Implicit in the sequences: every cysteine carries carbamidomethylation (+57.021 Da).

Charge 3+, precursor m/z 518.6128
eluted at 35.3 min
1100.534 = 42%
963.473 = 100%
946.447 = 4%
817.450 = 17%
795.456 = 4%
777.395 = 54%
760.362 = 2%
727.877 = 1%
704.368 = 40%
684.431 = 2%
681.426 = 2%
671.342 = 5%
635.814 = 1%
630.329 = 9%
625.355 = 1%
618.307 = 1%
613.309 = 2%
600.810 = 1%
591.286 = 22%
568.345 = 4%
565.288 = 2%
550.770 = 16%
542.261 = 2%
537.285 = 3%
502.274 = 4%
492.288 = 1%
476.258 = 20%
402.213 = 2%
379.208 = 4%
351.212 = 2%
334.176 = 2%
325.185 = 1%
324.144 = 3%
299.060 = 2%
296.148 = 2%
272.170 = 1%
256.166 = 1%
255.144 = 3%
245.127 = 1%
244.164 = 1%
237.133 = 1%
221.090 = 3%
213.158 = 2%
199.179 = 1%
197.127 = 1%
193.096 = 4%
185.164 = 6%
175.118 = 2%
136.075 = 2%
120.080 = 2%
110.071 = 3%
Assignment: VLAAVHWFQNNVR (99%)
Modifications: none
Formula: C72H108N22O17
Precursor error: -6.2 ppm
Bond coverage: 8 of 12
Protein: GST N-terminal domain-containing protein (PPAR00522_LOCUS17437, A0A7S0VEM9)
Position in protein: 97-109
Precursor neutral mass: 1552.817 Da
Order not shown by the fragments: A3-V5, N10-V12
Peak assignments: {"y7": 963.47, "y6": 777.40, "y8": 1100.53, "y8^2": 550.77, "y5": 630.33, "a2": 185.16, "y11^2": 671.34, "y4": 502.27, "y7-NH3": 946.45, "int AAVH": 379.21, "int HW": 324.14, "imm H": 110.07, "y8-NH3^2": 542.26, "y1": 175.12, "int HW-CO": 296.15, "y6-NH3": 760.36, "b2": 213.16, "y5-NH3": 613.31, "imm F": 120.08, "y12^2": 727.88, "int VH": 237.13, "int LAA": 256.17}

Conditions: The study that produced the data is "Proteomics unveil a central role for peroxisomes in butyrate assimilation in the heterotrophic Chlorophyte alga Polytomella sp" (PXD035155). Sample organism: Polytomella sp. SAG 198.80. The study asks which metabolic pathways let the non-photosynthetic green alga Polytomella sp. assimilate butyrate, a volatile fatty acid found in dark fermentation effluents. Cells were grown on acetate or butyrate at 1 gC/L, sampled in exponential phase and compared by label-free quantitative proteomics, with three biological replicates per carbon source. The sample: strain: SAG 198.80; material: cells; medium: HAP medium with acetate (1 gC/L); time: exponential growth phase. Enzyme: trypsin. Run on Q Exactive HF.